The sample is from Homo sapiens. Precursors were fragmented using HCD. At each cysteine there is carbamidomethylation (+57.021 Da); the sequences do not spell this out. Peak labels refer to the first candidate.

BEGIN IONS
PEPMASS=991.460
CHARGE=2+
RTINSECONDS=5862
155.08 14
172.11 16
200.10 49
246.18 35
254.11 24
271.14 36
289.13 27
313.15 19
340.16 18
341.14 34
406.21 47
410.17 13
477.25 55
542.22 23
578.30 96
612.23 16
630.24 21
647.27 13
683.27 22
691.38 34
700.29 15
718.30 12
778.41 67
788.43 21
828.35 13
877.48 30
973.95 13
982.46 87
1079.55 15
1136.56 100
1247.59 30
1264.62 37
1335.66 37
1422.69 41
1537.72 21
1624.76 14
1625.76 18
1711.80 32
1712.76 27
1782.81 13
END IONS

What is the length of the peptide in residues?
The peptide is 20 residues long.

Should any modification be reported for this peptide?
No reportable modification.

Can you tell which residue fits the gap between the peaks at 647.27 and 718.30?
The difference is 71.03, which corresponds to alanine (A), residue mass 71.04.

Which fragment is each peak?
246.18: y2 +KV
406.21: y3 +C
477.25: y4 +A
578.30: y5 +T
691.38: y6 +L
778.41: y7 +S
877.48: y8 +V
1079.55: y10 +SD
1136.56: y11 +G
1264.62: y12 +Q
1335.66: y13 +A
1422.69: y14 +S
1537.72: y15 +D
1624.76: y16 +S
1711.80: y17 +S
1782.81: y18 +A
200.10: b2 +QA
271.14: b3 +A
647.27: b7
718.30: b8 +A
1247.59: y12-17
254.11: b3-17
340.16: b4-18
341.14: b4-17
542.22: b6-18
630.24: b7-17
700.29: b8-18
828.35: b9-18
172.11: a2
982.46: precursor-18^2
289.13: internal CK
1625.76: y16 iso1

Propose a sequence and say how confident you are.
QAASSDSAQGSDVSLTACKV
Certainty: high

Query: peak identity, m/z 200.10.
The peak at m/z 200.10 is assigned to b2, which represents the first 2 residues (QA), charge 1+.

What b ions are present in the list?
b2, b3, b7 and b8.